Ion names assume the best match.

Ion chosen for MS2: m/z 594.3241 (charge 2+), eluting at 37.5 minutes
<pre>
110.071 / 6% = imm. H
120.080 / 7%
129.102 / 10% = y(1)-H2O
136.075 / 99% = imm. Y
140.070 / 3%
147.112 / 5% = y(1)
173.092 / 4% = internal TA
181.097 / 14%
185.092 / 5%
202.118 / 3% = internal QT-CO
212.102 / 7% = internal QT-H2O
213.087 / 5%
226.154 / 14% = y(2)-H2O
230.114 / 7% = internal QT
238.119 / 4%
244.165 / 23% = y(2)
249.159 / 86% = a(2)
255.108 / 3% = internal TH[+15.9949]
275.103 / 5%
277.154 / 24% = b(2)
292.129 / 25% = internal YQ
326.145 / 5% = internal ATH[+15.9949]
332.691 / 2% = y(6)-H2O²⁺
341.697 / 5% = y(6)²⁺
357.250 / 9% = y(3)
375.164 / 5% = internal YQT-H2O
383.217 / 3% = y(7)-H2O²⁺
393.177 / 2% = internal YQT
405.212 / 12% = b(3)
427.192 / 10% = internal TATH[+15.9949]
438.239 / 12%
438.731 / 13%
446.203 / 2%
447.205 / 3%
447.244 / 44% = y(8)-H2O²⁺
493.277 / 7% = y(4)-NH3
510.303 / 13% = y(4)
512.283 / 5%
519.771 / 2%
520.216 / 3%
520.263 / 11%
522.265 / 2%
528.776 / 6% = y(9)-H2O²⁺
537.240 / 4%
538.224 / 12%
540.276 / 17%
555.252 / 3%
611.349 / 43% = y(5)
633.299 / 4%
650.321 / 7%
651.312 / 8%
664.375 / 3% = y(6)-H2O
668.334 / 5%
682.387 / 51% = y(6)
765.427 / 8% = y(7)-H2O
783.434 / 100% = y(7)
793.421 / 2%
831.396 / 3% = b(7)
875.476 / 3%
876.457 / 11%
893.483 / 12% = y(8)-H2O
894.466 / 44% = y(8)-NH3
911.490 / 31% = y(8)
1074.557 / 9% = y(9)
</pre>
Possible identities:
#1 IYQTATH[+15.9949]LPK, probability 90%
Bond coverage: 9 of 9
Residues the ladder does not order: none

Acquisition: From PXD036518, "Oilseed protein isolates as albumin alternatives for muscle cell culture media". Experimental condition: organism: Brassica napus; material: rapeseed protein isolate; extract: alkaline extraction, acid precipitation, soluble at pH 7.2, ultrafiltration 3 kDa. The digesting enzyme was trypsin. How were the spectra acquired? On Orbitrap Exploris 480, using HCD.